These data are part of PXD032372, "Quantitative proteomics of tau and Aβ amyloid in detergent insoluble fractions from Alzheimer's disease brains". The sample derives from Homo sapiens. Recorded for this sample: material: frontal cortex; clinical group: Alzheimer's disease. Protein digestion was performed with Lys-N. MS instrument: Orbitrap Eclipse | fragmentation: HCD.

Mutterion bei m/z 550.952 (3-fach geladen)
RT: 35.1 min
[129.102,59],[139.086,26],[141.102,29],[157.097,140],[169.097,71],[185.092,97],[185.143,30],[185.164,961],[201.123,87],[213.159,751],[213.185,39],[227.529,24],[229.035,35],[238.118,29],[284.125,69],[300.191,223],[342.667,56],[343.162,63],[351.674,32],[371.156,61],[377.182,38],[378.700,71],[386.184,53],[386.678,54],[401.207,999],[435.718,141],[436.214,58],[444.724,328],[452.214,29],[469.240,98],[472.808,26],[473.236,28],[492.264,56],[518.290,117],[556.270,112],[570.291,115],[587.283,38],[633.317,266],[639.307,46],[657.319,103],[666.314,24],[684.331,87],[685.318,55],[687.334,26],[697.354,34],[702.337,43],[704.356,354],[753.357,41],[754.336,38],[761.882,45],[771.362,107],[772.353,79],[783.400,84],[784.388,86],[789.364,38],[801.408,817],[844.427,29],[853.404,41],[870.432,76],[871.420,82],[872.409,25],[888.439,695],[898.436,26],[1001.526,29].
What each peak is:
m/z 801.41: y8
m/z 888.44: y9 +S
m/z 783.40: y8-H2O
m/z 784.39: y8-NH3
m/z 870.43: y9-H2O
m/z 871.42: y9-NH3
Possible peptides: {"KAGAPPPSGSAVSTAPQQ": "weak, 40%", "anything else": "weak, 60%"}
Neutral mass: 1649.834 Da